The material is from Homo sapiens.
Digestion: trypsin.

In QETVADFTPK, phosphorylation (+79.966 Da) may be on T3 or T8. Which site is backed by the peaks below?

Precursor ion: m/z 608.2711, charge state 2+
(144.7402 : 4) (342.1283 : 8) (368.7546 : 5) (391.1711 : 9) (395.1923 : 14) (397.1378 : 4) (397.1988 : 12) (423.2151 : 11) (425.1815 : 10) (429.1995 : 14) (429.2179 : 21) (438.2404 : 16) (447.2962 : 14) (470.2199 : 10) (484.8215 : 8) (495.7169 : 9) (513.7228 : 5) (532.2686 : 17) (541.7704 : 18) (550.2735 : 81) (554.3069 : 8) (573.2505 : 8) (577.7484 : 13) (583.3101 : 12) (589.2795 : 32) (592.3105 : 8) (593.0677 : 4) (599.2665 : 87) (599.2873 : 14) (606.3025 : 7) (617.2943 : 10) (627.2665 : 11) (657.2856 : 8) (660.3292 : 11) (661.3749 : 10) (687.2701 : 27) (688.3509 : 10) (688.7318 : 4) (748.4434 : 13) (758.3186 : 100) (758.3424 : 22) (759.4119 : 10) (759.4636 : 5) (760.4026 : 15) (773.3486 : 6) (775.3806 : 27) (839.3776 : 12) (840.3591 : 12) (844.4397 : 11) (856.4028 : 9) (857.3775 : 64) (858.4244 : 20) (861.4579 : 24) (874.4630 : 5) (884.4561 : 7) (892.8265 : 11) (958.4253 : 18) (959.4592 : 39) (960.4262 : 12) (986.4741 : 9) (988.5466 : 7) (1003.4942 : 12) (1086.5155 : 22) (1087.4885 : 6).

y5 at 687.2701, y6 at 758.3186 and y7 at 857.3775 will fit T8 but will not fit T3. The modification lies on T8, hence QETVADFT[Phospho]PK.

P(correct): 98%
Fragment assignments: 425.1815 (y3) | 687.2701 (y5) | 758.3186 (y6) | 857.3775 (y7) | 429.1995 (y7++) | 958.4253 (y8) | 1087.4885 (y9) | 660.3292 (y6-H3PO4) | 759.4119 (y7-H3PO4) | 839.3776 (y7-H2O) | 840.3591 (y7-NH3) | 342.1283 (b3-NH3) | 627.2665 (b6-NH3) | 773.3486 (b7-H2O) | 599.2665 (prec-H2O++)